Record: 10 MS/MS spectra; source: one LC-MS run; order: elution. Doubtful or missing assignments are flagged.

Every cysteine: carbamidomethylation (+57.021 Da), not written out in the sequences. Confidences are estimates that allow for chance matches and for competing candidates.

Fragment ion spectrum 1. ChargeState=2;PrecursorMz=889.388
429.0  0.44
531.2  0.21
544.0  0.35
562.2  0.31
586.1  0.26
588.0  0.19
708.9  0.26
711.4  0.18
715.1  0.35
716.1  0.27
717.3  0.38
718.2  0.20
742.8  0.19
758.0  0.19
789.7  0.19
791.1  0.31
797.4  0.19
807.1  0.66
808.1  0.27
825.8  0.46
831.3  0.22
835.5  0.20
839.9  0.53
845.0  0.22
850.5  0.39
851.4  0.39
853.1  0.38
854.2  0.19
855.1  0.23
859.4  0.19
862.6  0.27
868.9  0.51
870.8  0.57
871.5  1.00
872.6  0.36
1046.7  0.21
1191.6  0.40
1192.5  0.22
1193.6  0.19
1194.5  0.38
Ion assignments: y5 at 562.2; y11 at 1046.7; y16++ at 797.4; y17-H2O++ at 845.0
Rank 1: AINSGECNGGNAAAMNAR [tentative, 60%]

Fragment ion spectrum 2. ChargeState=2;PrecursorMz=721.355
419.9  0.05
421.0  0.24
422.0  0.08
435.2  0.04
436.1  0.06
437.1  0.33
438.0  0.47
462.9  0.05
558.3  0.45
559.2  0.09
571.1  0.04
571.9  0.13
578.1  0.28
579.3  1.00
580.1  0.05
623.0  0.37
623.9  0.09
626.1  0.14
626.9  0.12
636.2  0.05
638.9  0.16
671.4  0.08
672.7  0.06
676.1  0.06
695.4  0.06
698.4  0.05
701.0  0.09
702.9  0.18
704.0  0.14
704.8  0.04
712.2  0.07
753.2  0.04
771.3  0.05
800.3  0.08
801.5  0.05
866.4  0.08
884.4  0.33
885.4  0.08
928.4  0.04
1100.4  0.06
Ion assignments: y5 at 558.3; y6 +I at 671.4; y7 +E at 800.3; y9 +GA at 928.4; y11 +GD at 1100.4; b8 at 571.1; b10 +AE at 771.3; b11 +I at 884.4; b10-H2O at 753.2; b11-H2O at 866.4; y5 isotope at 559.2; b11 isotope at 885.4
Rank 1: GAAAAGDGAEIPQASR [good, 90%]

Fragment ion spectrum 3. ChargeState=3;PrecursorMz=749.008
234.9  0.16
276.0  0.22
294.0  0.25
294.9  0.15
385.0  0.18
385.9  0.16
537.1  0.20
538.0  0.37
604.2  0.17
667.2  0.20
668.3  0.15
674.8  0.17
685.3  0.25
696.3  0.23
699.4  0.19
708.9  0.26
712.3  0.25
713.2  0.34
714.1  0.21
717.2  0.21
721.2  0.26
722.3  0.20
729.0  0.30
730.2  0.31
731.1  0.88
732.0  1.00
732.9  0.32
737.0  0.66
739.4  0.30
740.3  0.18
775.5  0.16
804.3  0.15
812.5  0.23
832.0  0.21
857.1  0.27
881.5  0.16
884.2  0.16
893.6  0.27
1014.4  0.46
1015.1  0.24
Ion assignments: y6 at 604.2; y7 +L at 717.2; y8 +S at 804.3; y19++ at 893.6; b16++ at 721.2; b19++ +SLA at 857.1; b22++ +DAE at 1014.4; y7-H2O at 699.4; b16-H2O++ at 712.3; b18-H2O++ or a9 at 812.5
Rank 1: DASADPDPAAAAADTTSLADAEAK [tentative, 60%]

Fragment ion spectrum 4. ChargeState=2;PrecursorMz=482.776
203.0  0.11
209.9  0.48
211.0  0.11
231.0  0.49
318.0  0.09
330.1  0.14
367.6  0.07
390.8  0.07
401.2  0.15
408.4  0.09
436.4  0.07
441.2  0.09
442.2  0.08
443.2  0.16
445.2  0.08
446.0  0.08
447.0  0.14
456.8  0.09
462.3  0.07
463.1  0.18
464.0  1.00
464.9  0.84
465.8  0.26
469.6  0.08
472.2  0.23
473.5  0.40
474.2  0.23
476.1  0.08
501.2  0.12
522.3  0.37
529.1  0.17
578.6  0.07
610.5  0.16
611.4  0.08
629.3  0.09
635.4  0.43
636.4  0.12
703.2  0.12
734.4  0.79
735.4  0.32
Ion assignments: y4 at 522.3; y5 +L at 635.4; y6 +V at 734.4; y6++ at 367.6; b2 +TE at 231.0; b3 +V at 330.1; b4 +L at 443.2; a2 at 203.0; p-H2O++ at 473.5; y5 isotope at 636.4; y6 isotope at 735.4
Rank 1: TEVLSLFR [good, 90%]

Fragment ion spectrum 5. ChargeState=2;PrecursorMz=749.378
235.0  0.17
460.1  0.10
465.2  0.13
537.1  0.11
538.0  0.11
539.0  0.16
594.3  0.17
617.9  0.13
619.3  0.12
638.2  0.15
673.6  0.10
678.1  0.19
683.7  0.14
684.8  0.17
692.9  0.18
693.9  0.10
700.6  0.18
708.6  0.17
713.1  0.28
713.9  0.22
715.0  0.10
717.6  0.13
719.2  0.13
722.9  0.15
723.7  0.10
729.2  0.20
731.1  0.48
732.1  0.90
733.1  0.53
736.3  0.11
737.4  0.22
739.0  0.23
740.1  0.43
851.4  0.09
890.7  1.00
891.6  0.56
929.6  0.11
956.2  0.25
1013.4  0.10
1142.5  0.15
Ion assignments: y7 at 737.4; y9 +M(ox)E at 1013.4; y10 +E at 1142.5; y12++ +LE at 692.9; p-H2O++ at 740.1
Rank 1: LLEEM(ox)EGSGLYLK [good, 90%]

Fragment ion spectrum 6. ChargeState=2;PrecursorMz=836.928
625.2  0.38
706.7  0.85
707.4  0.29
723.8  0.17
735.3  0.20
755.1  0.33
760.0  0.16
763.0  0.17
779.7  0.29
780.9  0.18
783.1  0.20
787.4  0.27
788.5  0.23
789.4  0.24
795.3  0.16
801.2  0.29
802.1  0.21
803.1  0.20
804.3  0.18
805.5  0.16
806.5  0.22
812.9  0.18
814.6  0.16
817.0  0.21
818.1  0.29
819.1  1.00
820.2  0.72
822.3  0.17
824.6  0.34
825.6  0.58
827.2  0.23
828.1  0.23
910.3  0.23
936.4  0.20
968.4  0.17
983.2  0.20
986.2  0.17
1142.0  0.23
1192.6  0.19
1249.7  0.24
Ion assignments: y8 at 910.3; y11 +PQG at 1192.6; y12 +G at 1249.7; y12++ at 625.2; y13++ or b6 at 706.7
Rank 1: LFYGPQGPYSLFAGR [good, 90%]

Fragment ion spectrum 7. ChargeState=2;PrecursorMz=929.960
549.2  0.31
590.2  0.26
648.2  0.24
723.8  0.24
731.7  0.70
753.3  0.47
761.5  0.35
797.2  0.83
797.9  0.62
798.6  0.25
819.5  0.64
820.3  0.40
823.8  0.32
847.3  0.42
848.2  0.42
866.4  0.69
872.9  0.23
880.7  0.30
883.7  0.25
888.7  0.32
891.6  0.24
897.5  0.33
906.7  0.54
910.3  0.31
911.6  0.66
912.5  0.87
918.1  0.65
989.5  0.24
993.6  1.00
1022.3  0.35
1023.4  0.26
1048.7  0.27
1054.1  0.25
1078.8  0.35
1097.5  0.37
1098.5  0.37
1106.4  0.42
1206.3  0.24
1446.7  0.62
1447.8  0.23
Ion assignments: y7 at 819.5; y8 +S at 906.7; y9 +S at 993.6; y10 +I at 1106.4; b5 at 590.2; b6 +Y at 753.3; b7 +I at 866.4; y7 isotope at 820.3
Rank 1: (pyro)-QYTVDYISSPEVSFLK [good, 90%]

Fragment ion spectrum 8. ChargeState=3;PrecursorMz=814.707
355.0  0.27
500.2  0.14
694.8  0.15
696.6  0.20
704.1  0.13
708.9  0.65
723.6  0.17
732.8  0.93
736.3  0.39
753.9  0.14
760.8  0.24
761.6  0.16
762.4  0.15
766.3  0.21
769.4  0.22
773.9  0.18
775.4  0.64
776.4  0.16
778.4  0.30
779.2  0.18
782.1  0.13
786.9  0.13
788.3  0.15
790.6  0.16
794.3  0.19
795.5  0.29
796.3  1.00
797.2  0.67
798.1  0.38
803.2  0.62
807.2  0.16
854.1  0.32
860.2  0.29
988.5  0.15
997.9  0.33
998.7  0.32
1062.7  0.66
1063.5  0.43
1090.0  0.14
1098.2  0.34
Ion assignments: y6 at 736.3; y7 +A at 807.2; b8 at 860.2; b13++ at 696.6; b16++ +MLA at 854.1; b4-H2O at 500.2
Rank 1: MEEQLSAATAEMVMLATEETEK [tentative, 60%]

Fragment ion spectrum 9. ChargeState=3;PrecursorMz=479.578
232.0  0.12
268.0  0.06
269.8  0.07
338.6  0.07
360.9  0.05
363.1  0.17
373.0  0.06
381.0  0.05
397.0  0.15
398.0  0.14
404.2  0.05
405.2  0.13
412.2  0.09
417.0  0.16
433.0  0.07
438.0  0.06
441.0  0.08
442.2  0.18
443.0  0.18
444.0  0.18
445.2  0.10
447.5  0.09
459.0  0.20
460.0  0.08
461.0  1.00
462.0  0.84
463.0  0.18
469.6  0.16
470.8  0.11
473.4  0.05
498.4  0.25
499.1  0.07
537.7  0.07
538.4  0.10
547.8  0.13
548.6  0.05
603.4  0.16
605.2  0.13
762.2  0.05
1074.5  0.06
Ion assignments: y2 +GR at 232.0; y3 +M at 363.1; y5 +EL at 605.2; y6++ +A at 338.6; y7++ +F at 412.2; y8++ +A at 447.5; y9++ +T at 498.4; y10++ +V at 547.8; b5 at 442.2; b9++ at 417.0; b11 +EL at 1074.5; b11++ at 537.7; b12++ +M at 603.4; p-H2O+++ at 473.4
Rank 1: GGDLVTAFAELMGR [firm, 99%]

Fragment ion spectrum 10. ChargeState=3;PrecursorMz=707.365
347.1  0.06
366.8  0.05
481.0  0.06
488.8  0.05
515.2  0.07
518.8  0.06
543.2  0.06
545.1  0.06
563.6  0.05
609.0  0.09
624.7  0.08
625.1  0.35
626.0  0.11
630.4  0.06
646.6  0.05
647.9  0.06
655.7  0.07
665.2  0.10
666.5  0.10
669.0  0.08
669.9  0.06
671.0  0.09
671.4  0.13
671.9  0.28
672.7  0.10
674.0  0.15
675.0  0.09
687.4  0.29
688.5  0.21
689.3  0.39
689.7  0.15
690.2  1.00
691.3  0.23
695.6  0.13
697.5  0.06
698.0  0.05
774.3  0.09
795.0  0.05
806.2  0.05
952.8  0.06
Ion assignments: y3 +SLK at 347.1; y6 +GLL at 630.4; y7 +G at 687.4; y10++ +YSV at 518.8; y12++ +FY at 674.0; y14++ +LE at 795.0; y17++ +DSL at 952.8; b10++ at 624.7; b7 or b14++ at 774.3
Rank 1: DTDSLLEFYYSVGGLLSLK [good, 90%]

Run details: Digestion was done with trypsin. Fragmentation was done with CID. Expect fragment mass errors of up to 0.5 m/z.